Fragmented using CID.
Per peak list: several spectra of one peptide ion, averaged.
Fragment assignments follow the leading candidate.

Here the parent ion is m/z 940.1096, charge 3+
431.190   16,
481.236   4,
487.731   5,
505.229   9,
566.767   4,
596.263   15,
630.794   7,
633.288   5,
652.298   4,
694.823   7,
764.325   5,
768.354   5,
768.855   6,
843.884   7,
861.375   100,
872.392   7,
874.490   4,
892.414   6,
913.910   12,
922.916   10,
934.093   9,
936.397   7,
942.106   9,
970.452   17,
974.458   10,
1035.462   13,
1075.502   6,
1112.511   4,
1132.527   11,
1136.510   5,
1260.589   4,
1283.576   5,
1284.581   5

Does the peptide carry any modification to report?
Yes, as follows: carbamidomethylation on C19.

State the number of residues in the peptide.
The peptide has 25 residues.

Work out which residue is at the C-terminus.
Arginine (R)

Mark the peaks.
y5 at 505.229 | y7 at 764.325 | y8 at 861.375 | y8^2 at 431.190 | y9 at 974.458 | y9^2 at 487.731 | y10 at 1075.502 | y11 at 1132.527 | y11^2 at 566.767 | y12 at 1260.589 | y12^2 at 630.794 | y13^2 at 694.823 | y14^2 at 768.354 | y16^2 at 892.414 | b4 at 481.236 | b5 at 596.263 | b8 at 936.397 | b9 at 1035.462 | b10 at 1136.510 | b11 at 1283.576 | precursor-H2O^3 at 934.093 | y14^2 M+1 at 768.855 | b11 M+1 at 1284.581

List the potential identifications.
YFGLDPDQVTFFQQGTLPC(+57.02)VSADGR
Confidence: 0.99
Close rivals: -

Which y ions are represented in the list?
y5, y7, y8, y9, y10, y11, y12, y13, y14 and y16.

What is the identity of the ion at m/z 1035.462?
The peak at m/z 1035.462 belongs to b9, i.e. the first 9 residues (YFGLDPDQV), charge 1+.

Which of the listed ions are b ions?
b4, b5, b8, b9, b10 and b11.

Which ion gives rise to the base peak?
m/z 861.375 is due to y8, that is, the last 8 residues (PCVSADGR), charge 1+.